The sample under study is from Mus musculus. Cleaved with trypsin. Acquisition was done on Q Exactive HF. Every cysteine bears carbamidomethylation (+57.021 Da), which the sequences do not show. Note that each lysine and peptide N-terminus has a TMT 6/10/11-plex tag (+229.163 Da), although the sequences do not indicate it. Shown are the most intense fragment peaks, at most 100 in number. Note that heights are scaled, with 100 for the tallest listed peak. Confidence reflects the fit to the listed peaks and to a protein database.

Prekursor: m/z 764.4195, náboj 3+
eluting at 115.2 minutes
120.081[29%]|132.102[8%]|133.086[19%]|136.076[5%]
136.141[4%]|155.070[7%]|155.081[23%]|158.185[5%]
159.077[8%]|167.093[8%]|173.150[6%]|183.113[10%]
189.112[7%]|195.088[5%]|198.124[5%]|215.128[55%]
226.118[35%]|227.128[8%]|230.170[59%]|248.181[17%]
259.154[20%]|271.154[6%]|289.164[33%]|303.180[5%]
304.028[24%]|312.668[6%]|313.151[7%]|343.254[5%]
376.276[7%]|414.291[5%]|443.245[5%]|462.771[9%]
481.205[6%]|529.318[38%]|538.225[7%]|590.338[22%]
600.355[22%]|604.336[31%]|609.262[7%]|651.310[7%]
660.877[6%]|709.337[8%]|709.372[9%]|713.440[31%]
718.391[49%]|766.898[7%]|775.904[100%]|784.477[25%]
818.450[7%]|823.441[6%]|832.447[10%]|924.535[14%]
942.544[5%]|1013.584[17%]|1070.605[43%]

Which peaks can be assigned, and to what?
132.10 y1 +L | 343.25 b1 +I | 414.29 b2 +A | 529.32 b3 +D | 600.36 b4 +A | 713.44 b5 +L | 784.48 b6 +A | 942.54 b8 +SA | 1013.58 b9 +A | 1070.61 b10 +G | 604.34 b11++ +H | 660.88 b12++ +L | 718.39 b13++ +D | 775.90 b14++ +D | 832.45 b15++ +L | 924.54 b8-H2O | 766.90 b14-H2O++ | 823.44 b15-H2O++ | 155.08 int PG | 159.08 int AS | 167.09 int GH-CO | 195.09 int GH | 226.12 int PGA | 481.21 int HLDD | 230.17 whole tag

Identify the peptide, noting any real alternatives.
{"IADALASAAGHLDDLPGALSAL": "99%"}